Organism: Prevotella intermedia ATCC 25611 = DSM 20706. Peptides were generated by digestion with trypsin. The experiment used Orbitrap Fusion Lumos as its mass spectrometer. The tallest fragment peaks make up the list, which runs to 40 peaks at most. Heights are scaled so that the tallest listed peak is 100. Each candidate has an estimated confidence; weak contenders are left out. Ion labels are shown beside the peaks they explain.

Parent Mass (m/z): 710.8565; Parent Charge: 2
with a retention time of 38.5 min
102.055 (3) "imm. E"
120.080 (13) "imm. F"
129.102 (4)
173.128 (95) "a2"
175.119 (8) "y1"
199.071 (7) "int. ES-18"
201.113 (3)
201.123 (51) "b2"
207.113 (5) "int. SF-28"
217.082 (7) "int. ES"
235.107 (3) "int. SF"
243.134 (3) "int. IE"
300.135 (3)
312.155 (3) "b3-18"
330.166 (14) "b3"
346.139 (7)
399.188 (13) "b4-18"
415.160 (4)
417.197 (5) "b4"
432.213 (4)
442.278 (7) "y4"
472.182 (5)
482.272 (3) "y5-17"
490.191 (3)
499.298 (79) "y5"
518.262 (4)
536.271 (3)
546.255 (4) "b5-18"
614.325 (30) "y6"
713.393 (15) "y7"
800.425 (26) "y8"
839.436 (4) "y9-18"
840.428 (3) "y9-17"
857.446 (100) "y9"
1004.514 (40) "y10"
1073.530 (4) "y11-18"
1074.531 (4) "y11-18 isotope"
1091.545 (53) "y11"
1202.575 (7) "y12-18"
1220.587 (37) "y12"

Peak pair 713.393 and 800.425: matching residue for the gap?
The difference is 87.032, which corresponds to serine (S), residue mass 87.032.

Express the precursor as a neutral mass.
Result 1419.698 Da; calc: (m/z − 1.00728) × 2.

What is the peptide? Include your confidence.
SIESFGSVDGPGIR (0.99)

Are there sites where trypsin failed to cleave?
No.

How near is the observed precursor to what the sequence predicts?
With a calculated m/z of 710.8570, the error comes to -0.7 ppm.